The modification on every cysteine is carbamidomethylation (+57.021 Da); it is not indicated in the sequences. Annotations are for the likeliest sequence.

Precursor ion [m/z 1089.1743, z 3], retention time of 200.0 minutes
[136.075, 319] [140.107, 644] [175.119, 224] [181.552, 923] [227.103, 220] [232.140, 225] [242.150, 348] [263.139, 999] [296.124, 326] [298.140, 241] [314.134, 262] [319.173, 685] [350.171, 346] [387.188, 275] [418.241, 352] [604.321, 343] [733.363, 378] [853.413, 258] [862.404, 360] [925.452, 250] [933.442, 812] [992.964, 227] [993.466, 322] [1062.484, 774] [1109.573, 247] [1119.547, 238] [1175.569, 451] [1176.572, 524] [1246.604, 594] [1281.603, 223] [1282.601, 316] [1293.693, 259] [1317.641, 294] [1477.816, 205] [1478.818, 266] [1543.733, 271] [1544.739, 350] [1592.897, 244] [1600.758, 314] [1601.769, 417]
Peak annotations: 175.119: y1+ | 232.140: y2+ | 319.173: y3+ | 418.241: y4+ | 604.321: y5+ | 733.363: y6+ | 862.404: y7+ | 933.442: y8+ | 1062.484: y9+ | 1175.569: y10+ | 1246.604: y11+ | 1317.641: y12+ | 1543.733: y14+ | 1600.758: y15+ | 992.964: y19++ | 387.188: b3+ | 1281.603: b10+ | 227.103: internal PE | 296.124: internal PDT-H2O | 298.140: internal PEA | 314.134: internal PDT | 136.075: immonium Y | 993.466: y19++ isotope | 1176.572: y10+ isotope | 1282.601: b10+ isotope | 1544.739: y14+ isotope | 1601.769: y15+ isotope
ID: [Propionyl]-KSDLFQDDLYPDTAGPEAALEAEEWVSGR, weak, 50%; or K[Propionyl]SDLFQDDLYPDTAGPEAALEAEEWVSGR, very weak, 35%
Observed mass: 3264.501 Da

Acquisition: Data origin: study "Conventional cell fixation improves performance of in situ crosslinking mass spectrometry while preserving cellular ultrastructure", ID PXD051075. Organisms in this study: Escherichia coli and Homo sapiens. The study tests whether pre-fixing cells with 4% formaldehyde, optionally followed by Triton X-100 permeabilization, preserves cell structure and improves in situ protein labeling and crosslinking for crosslinking mass spectrometry. These runs are monovalent NHS-ester labeling experiments in A549 lung carcinoma cells, comparing live cells with formaldehyde-fixed and fixed plus permeabilized cells, to measure the percent of the proteome labeled. Digest: trypsin. Peptides were fragmented with HCD and the spectra were recorded on Orbitrap Eclipse.